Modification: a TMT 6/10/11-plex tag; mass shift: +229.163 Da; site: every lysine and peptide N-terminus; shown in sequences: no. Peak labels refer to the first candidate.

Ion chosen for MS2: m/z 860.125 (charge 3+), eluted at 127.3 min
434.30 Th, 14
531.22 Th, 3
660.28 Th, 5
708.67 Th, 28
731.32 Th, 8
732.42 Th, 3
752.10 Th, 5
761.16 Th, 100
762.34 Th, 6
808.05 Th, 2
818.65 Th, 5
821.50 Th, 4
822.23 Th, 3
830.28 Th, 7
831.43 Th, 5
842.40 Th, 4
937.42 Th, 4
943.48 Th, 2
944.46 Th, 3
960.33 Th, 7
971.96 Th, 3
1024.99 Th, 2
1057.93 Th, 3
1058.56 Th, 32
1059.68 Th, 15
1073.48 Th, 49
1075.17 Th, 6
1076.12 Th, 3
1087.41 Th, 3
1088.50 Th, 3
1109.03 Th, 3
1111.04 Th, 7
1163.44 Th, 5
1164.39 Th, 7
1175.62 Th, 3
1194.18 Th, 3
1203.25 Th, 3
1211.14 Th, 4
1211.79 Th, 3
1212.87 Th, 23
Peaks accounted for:
  434.30 y4
  937.42 y9
  1163.44 y11
  761.16 y12++
  1075.17 y18++
  660.28 b4
  731.32 b5
  830.28 b6
  943.48 b7
  1058.56 b8
  708.67 b9++
  821.50 b11++
  971.96 b14++
  1073.48 b16++
  732.42 b5 13C
  831.43 b6 13C
  1059.68 b8 13C
Candidates, best first:
1. EATQ(+0.98)AVLDKPETLSSDASTR [0.98]
Modified residues: deamidation on Q4
Molecular formula: C103[13C]8H186N26[15N]2O41
Share of listed intensity explained: 73%
Source protein: Very long-chain specific acyl-CoA dehydrogenase, mitochondrial (Acadvl, P50544)
Protein's organism: Mus musculus

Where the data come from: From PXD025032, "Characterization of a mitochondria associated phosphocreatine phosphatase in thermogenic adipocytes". The sample analysed here came from Mus musculus. Proteins were digested with trypsin. Mass spectrometer: Orbitrap Fusion Lumos. Fragmentation method: CID. Fragments were measured at unit resolution, so match them within 0.5 m/z.